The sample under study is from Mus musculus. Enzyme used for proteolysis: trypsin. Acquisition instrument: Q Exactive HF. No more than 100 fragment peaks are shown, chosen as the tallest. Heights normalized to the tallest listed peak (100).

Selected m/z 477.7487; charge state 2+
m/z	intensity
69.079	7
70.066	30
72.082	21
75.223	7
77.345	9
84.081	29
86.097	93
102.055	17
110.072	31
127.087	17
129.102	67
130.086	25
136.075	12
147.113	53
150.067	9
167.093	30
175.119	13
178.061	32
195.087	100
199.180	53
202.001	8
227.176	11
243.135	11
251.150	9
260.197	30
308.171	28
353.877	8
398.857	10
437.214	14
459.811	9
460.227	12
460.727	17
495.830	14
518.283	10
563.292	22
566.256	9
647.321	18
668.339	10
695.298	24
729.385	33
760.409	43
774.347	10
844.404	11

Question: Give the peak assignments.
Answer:
y1 +K	147.113
y2 +I	260.197
y4 +EE	518.283
y5 +E	647.321
y6 +L	760.409
b2 +GH	195.087
b3 +L	308.171
b4 +E	437.214
b5 +E	566.256
b6 +E	695.298
y1-H2O	129.102
y1-NH3	130.086
a2	167.093
internal LE	243.135
internal HL	251.150
imm(K-NH3)	84.081
imm(L/I)	86.097
imm(E)	102.055
imm(H)	110.072

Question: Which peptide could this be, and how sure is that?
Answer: GHLEEEIK
Certainty: 0.99
Other candidates: nothing close

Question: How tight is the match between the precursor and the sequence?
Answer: The deviation from the calculated m/z of 477.7482 is +1.1 ppm.

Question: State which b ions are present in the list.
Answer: b2, b3, b4, b5 and b6.